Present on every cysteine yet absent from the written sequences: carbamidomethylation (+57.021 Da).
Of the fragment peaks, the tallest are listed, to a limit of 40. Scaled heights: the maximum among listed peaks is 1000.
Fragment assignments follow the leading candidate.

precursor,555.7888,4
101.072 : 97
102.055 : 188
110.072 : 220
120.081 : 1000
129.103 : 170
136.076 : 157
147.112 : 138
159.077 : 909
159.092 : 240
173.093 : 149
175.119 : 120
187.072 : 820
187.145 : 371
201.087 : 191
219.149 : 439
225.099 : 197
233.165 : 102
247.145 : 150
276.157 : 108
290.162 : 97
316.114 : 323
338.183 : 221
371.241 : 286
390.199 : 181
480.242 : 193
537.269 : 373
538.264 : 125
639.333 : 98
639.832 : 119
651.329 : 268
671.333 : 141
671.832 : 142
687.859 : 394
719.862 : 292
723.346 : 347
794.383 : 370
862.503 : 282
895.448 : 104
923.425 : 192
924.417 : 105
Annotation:
- immonium Q, 101.072
- immonium H, 110.072
- immonium F, 120.081
- y1+, 175.119
- b2+, 225.099
- y6+++, 247.145
- b3+, 338.183
- y3+, 371.241
- y12+++, 480.242
- y11-CH4SO++, 639.333
- y11-CH4SO++ iso1, 639.832
- b6-H2O+, 651.329
- y11++, 671.333
- y11++ iso1, 671.832
- y12-CH4SO++, 687.859
- y12++, 719.862
Top hit: HSLPFSLPSQM(ox)E(me)PRPDVPR
Est. probability: 0.20
Lower-ranked matches: HSLPFSLPSQM(ox)EPRPD(me)VPR, 0.10; HSLPFSLPSQM(ox)EPR(me)PDVPR, 0.05
Neutral mass: 2219.126 Da

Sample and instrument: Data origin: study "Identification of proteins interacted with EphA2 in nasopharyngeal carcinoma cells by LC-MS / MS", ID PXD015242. Species of origin: Homo sapiens. Experimental condition: strain: 5-8F nasopharyngeal carcinoma cell line; material: cell lysate; health: nasopharyngeal carcinoma; extract: anti-EphA2 co-immunoprecipitate, SDS-PAGE in-gel tryptic digest. Proteolysis: trypsin. These are HCD spectra acquired on Q Exactive.